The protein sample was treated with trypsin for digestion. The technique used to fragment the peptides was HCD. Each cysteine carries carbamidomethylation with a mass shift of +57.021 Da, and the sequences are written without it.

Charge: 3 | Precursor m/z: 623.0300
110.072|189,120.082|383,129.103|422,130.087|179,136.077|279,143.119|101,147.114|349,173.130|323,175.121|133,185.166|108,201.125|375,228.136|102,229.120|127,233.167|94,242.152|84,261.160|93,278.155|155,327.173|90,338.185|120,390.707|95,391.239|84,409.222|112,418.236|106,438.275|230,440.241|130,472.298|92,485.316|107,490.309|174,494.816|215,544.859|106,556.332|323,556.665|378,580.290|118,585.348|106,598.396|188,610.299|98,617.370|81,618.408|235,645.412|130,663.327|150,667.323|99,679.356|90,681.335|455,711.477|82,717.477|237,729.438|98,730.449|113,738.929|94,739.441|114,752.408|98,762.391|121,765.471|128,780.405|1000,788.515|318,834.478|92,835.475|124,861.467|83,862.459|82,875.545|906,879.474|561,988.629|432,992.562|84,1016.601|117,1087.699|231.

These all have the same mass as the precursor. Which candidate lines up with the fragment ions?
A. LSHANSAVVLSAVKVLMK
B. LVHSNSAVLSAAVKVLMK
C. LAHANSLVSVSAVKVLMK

(A)

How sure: 0.90
Interpreted peaks:
| m/z | ion |
|---|---|
| 110.072 | immonium H |
| 129.103 | y1-H2O |
| 130.087 | y1-NH3 |
| 147.114 | y1 |
| 173.130 | a2 |
| 201.125 | b2 |
| 278.155 | y2 |
| 338.185 | b3 |
| 390.707 | b8²⁺ |
| 391.239 | y3 |
| 409.222 | b4 |
| 438.275 | y8²⁺ |
| 440.241 | b9²⁺ |
| 472.298 | y4-H2O |
| 490.309 | y4 |
| 494.816 | y9²⁺ |
| 556.332 | y16³⁺ |
| 556.665 | y16³⁺ M+1 |
| 610.299 | b6 |
| 618.408 | y5 |
| 663.327 | b7-H2O |
| 681.335 | b7 |
| 717.477 | y6 |
| 738.929 | b15²⁺ |
| 752.408 | a8 |
| 762.391 | b8-H2O |
| 780.405 | b8 |
| 788.515 | y7 |
| 861.467 | b9-H2O |
| 875.545 | y8 |
| 879.474 | b9 |
| 988.629 | y9 |
| 992.562 | b10 |
| 1087.699 | y10 |